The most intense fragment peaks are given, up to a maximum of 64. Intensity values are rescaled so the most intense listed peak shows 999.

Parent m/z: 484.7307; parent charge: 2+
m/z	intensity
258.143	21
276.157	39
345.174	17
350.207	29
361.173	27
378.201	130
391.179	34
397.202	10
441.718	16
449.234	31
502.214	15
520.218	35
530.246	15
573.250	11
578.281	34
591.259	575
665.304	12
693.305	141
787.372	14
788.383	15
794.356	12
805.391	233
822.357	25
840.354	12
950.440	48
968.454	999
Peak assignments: y2-18 at 258.143 | y2 at 276.157 | a2 at 350.207 | b2-17 at 361.173 | b2 at 378.201 | y3 at 391.179 | b3 at 449.234 | y4-18 at 502.214 | y4 at 520.218 | internal K[+86.0368]AED at 530.246 | y5-18 at 573.250 | b4 at 578.281 | y5 at 591.259 | b5 at 693.305 | y6-18 at 787.372 | a6 at 794.356 | y6 at 805.391 | b6 at 822.357 | parent at 968.454
Sequence: YK[+86.0368]AEDEK
Confidence in the match: 90%
Modified residues: hydroxyisobutyrylation on K2; Matched intensity: 95%; Cleavages seen: 6 of 6; Protein: Heat shock cognate 71 kDa protein (Hspa8, P63017); Position in protein: 525-531; Protein's organism: Mus musculus; Order not fixed by the main ion series: none

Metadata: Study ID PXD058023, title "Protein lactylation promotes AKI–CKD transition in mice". Sample organism: Mus musculus. Conditions of this sample: material: kidney. The protease here was trypsin. The peptides were measured on timsTOF Pro. Where isotope peaks gave a fragment's charge, it was converted to its singly charged m/z.